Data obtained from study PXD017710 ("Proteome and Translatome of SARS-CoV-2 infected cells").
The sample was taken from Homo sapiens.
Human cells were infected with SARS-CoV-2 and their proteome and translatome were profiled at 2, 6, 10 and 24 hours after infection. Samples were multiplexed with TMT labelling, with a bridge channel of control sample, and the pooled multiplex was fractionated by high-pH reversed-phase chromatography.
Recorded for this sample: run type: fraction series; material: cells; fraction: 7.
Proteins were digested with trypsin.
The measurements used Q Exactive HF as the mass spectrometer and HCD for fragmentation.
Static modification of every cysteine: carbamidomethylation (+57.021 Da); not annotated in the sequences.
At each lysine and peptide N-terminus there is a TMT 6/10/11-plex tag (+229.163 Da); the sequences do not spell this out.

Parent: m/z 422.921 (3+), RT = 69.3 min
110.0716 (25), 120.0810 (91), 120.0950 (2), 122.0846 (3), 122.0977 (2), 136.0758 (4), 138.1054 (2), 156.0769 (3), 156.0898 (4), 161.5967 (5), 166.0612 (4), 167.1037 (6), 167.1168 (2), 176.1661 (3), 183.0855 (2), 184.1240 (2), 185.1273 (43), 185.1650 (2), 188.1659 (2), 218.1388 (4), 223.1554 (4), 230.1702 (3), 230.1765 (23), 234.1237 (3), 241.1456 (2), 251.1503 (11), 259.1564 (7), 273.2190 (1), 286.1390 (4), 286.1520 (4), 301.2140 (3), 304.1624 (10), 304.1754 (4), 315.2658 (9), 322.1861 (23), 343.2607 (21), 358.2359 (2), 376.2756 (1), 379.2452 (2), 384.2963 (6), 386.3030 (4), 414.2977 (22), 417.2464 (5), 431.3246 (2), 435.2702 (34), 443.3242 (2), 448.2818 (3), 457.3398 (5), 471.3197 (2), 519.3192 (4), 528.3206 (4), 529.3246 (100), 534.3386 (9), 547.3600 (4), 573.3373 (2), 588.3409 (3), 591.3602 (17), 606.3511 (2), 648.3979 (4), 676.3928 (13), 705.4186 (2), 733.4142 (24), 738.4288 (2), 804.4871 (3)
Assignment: ELGFGSAK
Chance of being right: 70%
Alternative assignments: -
Interpreted peaks: 376.2756 is y1; 534.3386 is y3; 591.3602 is y4; 738.4288 is y5; 529.3246 is b3; 676.3928 is b4; 733.4142 is b5; 417.2464 is precursor-NH3(3+); 120.0810 is imm(F); 230.1702 is whole tag